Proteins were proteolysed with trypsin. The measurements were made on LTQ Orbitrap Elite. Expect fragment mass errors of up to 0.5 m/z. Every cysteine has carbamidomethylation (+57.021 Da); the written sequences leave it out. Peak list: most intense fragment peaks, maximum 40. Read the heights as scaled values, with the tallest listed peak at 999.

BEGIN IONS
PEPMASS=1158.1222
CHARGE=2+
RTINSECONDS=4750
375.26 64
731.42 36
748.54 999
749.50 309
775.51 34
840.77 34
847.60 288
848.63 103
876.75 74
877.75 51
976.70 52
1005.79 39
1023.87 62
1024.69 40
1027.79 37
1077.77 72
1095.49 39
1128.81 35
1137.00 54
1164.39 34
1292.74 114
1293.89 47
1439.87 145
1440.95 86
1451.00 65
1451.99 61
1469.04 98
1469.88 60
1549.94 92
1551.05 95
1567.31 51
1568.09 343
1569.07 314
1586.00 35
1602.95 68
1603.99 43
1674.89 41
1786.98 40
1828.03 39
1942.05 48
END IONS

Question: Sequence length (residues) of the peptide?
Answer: 21 residues long.

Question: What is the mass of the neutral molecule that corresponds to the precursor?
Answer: Take the m/z, subtract 1.00728, multiply what remains by 2, and you get 2314.230 Da.

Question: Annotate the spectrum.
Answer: 375.26: y3 +VTR; 748.54: y6 +PYI; 847.60: y7 +V; 976.70: y8 +E; 1077.77: y9 +T; 1292.74: y11 +QS; 1439.87: y12 +F; 1602.95: y13 +Y; 1786.98: y15 +LA; 876.75: b9; 1023.87: b10 +F; 1469.04: b14; 1568.09: b15 +V; 1828.03: b17 +PY; 731.42: y6-NH3; 1586.00: y13-NH3; 1005.79: b10-H2O; 1451.00: b14-H2O; 1549.94: b15-H2O; 749.50: y6 M+1; 877.75: b9 M+1; 1024.69: b10 M+1; 1293.89: y11 M+1; 1440.95: y12 M+1; 1451.99: b14-H2O M+1; 1469.88: b14 M+1; 1551.05: b15-H2O M+1; 1569.07: b15 M+1; 1603.99: y13 M+1

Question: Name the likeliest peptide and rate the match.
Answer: VALSSALAYFQSTEVPYIVTR - 99%